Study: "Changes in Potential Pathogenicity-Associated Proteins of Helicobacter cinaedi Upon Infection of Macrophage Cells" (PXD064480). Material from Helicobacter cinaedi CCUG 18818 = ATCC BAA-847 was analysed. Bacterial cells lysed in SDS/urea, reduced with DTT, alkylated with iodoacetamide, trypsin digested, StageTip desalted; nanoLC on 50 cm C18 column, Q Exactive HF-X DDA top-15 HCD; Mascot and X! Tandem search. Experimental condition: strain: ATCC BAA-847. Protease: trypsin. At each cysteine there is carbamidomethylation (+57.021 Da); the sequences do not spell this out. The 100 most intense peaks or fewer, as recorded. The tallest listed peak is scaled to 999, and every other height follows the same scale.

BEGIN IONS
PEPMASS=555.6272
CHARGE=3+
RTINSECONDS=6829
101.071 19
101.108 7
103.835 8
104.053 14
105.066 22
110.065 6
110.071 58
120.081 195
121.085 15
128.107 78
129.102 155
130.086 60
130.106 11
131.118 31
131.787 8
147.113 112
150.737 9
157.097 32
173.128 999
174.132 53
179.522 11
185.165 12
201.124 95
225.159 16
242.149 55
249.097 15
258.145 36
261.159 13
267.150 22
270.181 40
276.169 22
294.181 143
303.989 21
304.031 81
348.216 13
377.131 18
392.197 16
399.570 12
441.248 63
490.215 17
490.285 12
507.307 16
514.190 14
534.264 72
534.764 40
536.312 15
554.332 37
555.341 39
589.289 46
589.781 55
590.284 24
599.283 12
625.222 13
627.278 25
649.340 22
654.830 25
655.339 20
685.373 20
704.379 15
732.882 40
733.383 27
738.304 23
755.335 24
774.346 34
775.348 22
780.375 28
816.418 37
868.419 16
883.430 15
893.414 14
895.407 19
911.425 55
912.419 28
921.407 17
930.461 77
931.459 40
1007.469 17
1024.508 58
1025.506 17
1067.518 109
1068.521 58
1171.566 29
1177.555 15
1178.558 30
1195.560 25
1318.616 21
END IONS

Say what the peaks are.
147.113 [y1], 294.181 [y2], 441.248 [y3], 685.373 [y5], 816.418 [y6], 930.461 [y7], 1067.518 [y8], 534.264 [y8^2], 1195.560 [y9], 654.830 [y10^2], 704.379 [y11^2], 732.882 [y12^2], 201.124 [b2], 258.145 [b3], 129.102 [y1-H2O], 130.086 [y1-NH3], 276.169 [y2-H2O], 1178.558 [y9-NH3], 589.781 [y9-NH3^2], 173.128 [a2], 157.097 [internal GV], 242.149 [internal LQ], 261.159 [internal LF], 270.181 [internal IGV], 377.131 [internal NMM], 490.215 [internal NMML], 514.190 [internal HNMM], 101.071 [imm(Q)], 101.108 [imm(K)], 104.053 [imm(M)], 110.071 [imm(H)], 120.081 [imm(F)], 121.085 [imm(F) 13C], 130.106 [y1-H2O 13C], 174.132 [a2 13C], 534.764 [y8^2 13C], 590.284 [y9-NH3^2 13C], 733.383 [y12^2 13C], 931.459 [y7 13C], 1068.521 [y8 13C]

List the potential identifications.
SIGVLQHNMMLFFK (0.99)

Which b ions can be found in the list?
b2 and b3.

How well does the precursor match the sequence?
By calculation the m/z is 555.6266, which means an error of +1.2 ppm.

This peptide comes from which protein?
Methyl-accepting chemotaxis protein (HCBAA847_1759, A0AAI8MNQ3), residues 241 to 254 (other genes whose proteins hold it: 1).

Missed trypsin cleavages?
Missed sites: 0.